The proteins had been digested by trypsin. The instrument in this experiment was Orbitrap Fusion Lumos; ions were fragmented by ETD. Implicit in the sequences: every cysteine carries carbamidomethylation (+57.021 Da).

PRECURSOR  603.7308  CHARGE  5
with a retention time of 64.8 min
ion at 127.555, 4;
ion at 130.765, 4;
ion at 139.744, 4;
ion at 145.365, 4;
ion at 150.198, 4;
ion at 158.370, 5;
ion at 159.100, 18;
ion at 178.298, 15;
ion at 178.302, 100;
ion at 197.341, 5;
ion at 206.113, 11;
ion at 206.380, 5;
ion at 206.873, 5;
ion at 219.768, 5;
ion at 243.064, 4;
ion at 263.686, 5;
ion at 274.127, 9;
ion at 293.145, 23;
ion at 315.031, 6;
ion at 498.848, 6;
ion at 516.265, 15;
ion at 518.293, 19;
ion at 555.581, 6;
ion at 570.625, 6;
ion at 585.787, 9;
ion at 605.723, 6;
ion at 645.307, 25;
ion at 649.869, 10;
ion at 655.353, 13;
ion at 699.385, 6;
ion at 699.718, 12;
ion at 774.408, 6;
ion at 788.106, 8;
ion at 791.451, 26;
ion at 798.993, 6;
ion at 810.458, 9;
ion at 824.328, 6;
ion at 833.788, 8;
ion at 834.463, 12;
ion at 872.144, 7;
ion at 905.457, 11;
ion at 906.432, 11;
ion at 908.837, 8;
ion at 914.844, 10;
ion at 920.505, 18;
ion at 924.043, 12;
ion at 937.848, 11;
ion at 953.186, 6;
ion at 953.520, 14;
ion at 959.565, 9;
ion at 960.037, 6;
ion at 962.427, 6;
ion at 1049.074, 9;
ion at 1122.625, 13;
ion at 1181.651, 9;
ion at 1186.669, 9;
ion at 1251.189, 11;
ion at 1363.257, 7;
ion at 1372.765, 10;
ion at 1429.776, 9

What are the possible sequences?
TSSKPHKHLPPAALHLIAYYKENKDR, confident

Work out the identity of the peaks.
159.100 → z1
206.113 → c2
274.127 → z2
293.145 → c3
516.265 → z4
518.293 → c5
585.787 → z9++
645.307 → z5
649.869 → c12++
655.353 → c6
699.385 → z18+++
699.718 → z18+++ M+1
774.408 → z6+H
810.458 → c15++
872.144 → c23+++
914.844 → c24+++
920.505 → c8
953.186 → c25+++
953.520 → c25+++ M+1

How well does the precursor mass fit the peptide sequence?
The calculated value is m/z 603.7323, and the resulting error is -2.4 ppm.

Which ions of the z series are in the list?
z1, z2, z4, z5, z9 and z18.